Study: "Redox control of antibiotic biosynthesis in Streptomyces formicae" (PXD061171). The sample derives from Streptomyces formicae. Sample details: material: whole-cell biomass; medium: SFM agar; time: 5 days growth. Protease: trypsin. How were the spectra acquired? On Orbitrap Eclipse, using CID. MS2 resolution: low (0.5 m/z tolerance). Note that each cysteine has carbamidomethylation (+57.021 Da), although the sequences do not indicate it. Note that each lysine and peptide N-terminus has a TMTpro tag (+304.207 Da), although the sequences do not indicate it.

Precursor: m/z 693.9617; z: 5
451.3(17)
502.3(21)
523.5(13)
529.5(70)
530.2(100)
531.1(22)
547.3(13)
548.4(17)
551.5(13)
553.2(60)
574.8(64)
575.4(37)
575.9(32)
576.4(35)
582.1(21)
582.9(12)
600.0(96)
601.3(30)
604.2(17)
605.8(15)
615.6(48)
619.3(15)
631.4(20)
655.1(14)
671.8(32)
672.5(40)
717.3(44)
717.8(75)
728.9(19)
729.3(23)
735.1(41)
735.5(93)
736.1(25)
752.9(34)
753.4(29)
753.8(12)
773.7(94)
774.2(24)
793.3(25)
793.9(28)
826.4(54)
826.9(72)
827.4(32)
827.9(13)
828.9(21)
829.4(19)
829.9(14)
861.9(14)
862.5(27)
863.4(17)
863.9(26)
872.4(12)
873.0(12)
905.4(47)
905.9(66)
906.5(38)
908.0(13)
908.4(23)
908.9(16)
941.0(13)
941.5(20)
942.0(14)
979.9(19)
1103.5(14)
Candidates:
* VLHDAYPELNEASAFDQIDKAPEER (high)
PTMs: only the fixed ones
Molecular formula: C141[13C]14H239N35[15N]4O50
Precursor mass error: +0.3 ppm
Backbone bonds with an ion: 10 of 24
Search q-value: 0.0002
From protein: Elongation factor Tu (tuf, A0A291QDM5)
Position in protein: 35-59
Protein's organism: Streptomyces formicae
Observed mass: 3464.772 Da
Fragment ions: 530.2 y4; 905.9 y13(2+); 615.6 b8(2+); 601.3 y5; 531.1 y4+i; 828.9 b12(2+); 502.3 b6(2+); 631.4 y8(2+); 941.5 y14(2+); 728.9 b10(2+); 861.9 y12(2+); 908.0 b14(2+); 872.4 b13(2+)